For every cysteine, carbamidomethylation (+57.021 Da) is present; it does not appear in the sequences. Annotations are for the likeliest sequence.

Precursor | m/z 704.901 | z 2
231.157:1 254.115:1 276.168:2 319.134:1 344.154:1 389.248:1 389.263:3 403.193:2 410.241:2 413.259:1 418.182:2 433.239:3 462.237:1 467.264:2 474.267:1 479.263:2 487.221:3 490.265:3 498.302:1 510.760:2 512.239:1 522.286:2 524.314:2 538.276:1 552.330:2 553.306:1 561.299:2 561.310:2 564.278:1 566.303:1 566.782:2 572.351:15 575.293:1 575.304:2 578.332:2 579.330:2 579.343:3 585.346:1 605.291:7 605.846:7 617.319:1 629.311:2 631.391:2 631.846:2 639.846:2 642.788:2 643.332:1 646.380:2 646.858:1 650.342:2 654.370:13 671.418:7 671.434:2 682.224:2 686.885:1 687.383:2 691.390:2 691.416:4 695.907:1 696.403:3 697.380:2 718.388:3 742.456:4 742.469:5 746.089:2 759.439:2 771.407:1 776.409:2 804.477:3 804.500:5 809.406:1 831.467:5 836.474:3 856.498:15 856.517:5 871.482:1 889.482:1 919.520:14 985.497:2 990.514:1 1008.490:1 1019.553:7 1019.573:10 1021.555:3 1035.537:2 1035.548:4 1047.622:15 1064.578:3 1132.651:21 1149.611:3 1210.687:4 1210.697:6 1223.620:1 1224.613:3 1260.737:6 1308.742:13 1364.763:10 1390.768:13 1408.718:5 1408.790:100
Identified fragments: 490.265 b4 | 524.314 y9(2+) | 561.299 y5-NH3 | 566.303 b10-H2O(2+) | 566.782 b10-NH3(2+) | 575.304 b10(2+) | 578.332 y5 | 605.291 b5 | 605.846 y10(2+) | 631.846 b11(2+) | 654.370 y11(2+) | 691.416 y6 | 718.388 b6 | 804.500 y7 | 831.467 b7 | 919.520 y8 | 1035.548 b9 | 1047.622 y9 | 1149.611 b10 | 1210.687 y10 | 1408.790 p
Sequence: TPYKDLLGFNIK
Match probability: 99%
Theoretical neutral mass: 1407.7762 Da
Backbone bonds with an ion: 10 of 11
Neutral mass: 1407.787 Da
Order not fixed by the main ion series: G8-F9
Probably mixed in: FKLYNAVGQLVR/2 at m/z 704.40, with 572.351 y5 | 671.418 y6 | 742.456 y7 | 836.474 b7 | 856.498 y8 | 1019.573 y9 | 1021.555 b9 | 1132.651 y10

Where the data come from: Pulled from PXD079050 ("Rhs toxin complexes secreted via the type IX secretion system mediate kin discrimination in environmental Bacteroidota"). The origin of the sample is Chryseobacterium nematophagum. Recorded for this sample: material: culture supernatant (secreted proteins); genotype: wild type; time: overnight culture; extract: TCA precipitation. The sample was digested using trypsin. Data acquired on timsTOF HT.